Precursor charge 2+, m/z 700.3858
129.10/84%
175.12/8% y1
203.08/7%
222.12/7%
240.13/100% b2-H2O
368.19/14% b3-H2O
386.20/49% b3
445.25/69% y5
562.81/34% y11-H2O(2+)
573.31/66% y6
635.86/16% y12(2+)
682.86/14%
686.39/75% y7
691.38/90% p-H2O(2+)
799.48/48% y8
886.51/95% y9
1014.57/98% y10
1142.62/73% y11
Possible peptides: {"EKQQSLLQGAAAR": "99%"}
Chemical formula: C58H102N20O20
Theoretical neutral mass: 1398.7579 Da
Error: -0.6 ppm
From protein: Ribosome hibernation promoting factor (hpf, P0A147)
Protein positions: 90-102
Organism: Pseudomonas putida
Order taken from the database: G9-A12

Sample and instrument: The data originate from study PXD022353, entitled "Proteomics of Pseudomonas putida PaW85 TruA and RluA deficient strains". In terms of species, the sample is from Pseudomonas putida KT2440. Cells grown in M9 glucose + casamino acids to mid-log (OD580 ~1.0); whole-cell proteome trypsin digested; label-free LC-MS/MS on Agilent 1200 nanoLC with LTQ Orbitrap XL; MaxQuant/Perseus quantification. Experimental condition: strain: PaW85 (KT2440 isogenic); material: whole cells; genotype: rluA deletion; medium: M9 glucose + casamino acids; time: mid-log phase. Digestion: trypsin. The mass spectrometer used for acquisition was LTQ Orbitrap XL.